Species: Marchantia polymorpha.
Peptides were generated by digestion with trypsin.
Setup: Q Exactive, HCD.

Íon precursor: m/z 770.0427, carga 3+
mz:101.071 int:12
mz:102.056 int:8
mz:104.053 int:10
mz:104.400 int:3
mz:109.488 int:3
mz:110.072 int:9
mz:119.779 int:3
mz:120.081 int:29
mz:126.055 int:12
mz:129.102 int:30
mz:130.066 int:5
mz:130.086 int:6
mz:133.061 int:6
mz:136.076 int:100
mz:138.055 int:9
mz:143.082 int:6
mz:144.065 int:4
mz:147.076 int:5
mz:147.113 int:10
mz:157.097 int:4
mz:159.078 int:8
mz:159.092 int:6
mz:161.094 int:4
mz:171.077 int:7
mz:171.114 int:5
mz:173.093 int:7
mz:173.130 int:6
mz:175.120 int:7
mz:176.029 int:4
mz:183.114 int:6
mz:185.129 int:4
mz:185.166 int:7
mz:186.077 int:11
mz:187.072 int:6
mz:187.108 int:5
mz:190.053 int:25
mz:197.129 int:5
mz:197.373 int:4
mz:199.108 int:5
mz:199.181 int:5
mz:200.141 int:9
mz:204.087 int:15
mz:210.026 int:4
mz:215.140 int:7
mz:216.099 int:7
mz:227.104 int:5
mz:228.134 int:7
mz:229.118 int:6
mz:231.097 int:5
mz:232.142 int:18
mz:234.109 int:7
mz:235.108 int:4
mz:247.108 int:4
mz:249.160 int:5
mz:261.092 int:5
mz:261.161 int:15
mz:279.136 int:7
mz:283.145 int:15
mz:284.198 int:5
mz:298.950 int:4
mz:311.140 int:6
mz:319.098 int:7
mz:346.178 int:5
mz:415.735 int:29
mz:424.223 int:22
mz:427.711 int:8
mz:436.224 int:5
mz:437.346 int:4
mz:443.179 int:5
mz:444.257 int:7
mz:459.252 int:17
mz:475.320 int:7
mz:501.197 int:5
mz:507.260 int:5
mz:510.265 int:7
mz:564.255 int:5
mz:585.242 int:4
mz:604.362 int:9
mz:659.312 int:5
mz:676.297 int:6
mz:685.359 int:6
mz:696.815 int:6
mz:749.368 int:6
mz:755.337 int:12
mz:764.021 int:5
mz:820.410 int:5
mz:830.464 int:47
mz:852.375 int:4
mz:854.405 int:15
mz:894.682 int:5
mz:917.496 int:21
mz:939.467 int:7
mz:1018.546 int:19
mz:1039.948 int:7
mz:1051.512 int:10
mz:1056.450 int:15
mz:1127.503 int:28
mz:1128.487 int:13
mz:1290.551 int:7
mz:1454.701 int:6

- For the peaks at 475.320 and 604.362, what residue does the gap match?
  The residue mass of glutamate (E) is 129.043, which matches the gap of 129.042.

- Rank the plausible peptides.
  [Acetyl]-M[Oxidation]ELSHVVSDAYTSPEESKLK (prob. 99%)

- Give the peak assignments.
  102.056 is imm E, 104.053 is imm M, 110.072 is imm H, 129.102 is y(1)-H2O, 130.086 is y(1)-NH3, 136.076 is imm Y, 147.113 is y(1), 159.078 is int. DA-CO, 187.072 is int. DA, 187.108 is int. VS, 190.053 is b(1), 199.108 is int. PE-CO, 227.104 is int. PE, 235.108 is int. AY, 319.098 is b(2), 415.735 is y(7)++, 427.711 is b(7)++, 443.179 is int. SPEE, 459.252 is y(8)++, 475.320 is y(4), 501.197 is b(4)-H2O, 564.255 is b(10)++, 604.362 is y(5), 755.337 is b(6), 764.021 is precursor-H2O+++, 830.464 is y(7), 854.405 is b(7), 917.496 is y(8), 1018.546 is y(9), 1051.512 is y(19)-NH3++, 1056.450 is b(9), 1127.503 is b(10), 1290.551 is b(11), 1454.701 is y(13)

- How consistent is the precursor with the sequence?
  Compared with the calculated m/z (770.0386), the error amounts to +5.3 ppm.

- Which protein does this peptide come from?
  Tubby C-terminal domain-containing protein (AXG93_107s1010, A0A176WI07), residues 133 to 152; number of other genes with the same peptide: 1.

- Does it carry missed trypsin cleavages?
  Yes; the enzyme missed 1, after K18.

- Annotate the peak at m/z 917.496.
  m/z 917.496: y(8), the last 8 residues (SPEESKLK), charge 1+.